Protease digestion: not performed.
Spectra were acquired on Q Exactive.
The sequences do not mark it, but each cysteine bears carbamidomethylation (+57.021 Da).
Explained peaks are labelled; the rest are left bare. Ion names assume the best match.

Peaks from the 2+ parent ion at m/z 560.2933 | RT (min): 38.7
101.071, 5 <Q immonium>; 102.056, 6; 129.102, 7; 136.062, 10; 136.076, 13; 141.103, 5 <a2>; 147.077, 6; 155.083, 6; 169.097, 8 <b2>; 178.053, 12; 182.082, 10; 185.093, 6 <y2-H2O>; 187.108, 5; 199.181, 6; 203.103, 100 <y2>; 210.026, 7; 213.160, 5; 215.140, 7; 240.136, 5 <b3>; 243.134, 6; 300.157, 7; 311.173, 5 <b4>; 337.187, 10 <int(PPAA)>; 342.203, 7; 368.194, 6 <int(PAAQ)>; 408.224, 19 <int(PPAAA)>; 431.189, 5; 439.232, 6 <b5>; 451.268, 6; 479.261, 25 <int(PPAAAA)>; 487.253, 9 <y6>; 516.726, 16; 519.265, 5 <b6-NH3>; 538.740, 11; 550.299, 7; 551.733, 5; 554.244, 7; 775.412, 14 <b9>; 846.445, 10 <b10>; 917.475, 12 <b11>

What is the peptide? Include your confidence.
APAAQPPAAAAPS (prob. 99%)

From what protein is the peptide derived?
Coiled-coil-helix-coiled-coil-helix domain-containing protein 2 (Chchd2, Q9D1L0), residues 29 to 41 (other genes whose proteins hold it: 2).